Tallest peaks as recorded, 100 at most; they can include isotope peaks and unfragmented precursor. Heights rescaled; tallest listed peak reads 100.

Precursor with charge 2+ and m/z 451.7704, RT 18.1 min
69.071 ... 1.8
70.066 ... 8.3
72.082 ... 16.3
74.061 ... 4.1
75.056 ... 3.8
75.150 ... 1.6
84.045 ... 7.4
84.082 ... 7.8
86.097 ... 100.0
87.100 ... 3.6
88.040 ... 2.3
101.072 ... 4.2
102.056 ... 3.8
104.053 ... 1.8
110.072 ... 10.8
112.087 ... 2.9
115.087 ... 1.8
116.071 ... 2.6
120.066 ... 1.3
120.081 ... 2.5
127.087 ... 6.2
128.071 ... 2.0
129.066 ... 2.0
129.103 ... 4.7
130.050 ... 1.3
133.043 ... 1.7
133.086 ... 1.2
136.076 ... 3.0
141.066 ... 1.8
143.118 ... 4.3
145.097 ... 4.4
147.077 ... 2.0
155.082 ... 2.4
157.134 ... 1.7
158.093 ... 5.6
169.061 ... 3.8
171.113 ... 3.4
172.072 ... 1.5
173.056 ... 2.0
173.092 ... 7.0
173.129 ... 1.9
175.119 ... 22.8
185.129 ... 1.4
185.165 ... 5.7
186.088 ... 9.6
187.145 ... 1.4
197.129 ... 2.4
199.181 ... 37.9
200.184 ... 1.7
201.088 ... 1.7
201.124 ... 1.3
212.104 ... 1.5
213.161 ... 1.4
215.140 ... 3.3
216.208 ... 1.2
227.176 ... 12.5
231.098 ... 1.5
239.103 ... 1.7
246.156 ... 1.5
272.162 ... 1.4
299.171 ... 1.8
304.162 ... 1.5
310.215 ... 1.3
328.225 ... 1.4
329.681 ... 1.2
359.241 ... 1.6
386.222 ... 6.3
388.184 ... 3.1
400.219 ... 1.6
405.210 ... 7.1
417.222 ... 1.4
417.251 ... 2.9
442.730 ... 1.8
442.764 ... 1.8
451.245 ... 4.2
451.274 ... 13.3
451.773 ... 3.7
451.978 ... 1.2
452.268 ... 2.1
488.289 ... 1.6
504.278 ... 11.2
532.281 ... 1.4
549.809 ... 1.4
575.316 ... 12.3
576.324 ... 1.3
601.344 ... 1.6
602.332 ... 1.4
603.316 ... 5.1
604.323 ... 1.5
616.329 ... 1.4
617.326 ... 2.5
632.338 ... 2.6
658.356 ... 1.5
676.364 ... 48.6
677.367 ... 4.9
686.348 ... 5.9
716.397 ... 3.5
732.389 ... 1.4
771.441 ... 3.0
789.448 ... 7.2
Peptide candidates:
* ILTAVTER | 0.99
Modified residues: none | Elemental formula: C39H71N11O13 | Calculated monoisotopic mass: 901.5233 Da | Bonds covered: 7 of 7 | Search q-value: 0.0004 | Observed mass: 901.526 Da
Fragment ions:
  72.08 Imm-V
  74.06 Imm-T
  84.05 Imm-E-18
  86.10 Imm-L/I
  87.10 Imm-L/I M+1
  102.06 Imm-E
  112.09 Imm-R-17
  143.12 int(AV-28)
  145.10 int(TA-28)
  155.08 int(TA-18)
  158.09 y1-17
  171.11 int(AV)
  173.09 int(TA)
  173.13 int(VT-28)
  175.12 y1
  187.15 int(LT-28)
  197.13 int(LT-18)
  199.18 a2
  200.18 a2 M+1
  201.12 int(VT)
  215.14 int(LT)
  227.18 b2
  231.10 int(TE)
  272.16 int(TAV)
  304.16 y2
  310.22 b3-18
  328.23 b3
  329.68 y6-18(2+)
  386.22 y7-18(2+)
  388.18 y3-17
  405.21 y3
  442.76 precursor-18(2+)
  451.77 precursor(2+)
  504.28 y4
  575.32 y5
  576.32 y5 M+1
  658.36 y6-18
  676.36 y6
  677.37 y6 M+1
  771.44 y7-18
  789.45 y7

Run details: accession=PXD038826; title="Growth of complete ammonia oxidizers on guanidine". Source species: Candidatus Nitrospira inopinata. The digestion used trypsin. Mass spectrometer Q Exactive HF, fragmentation HCD.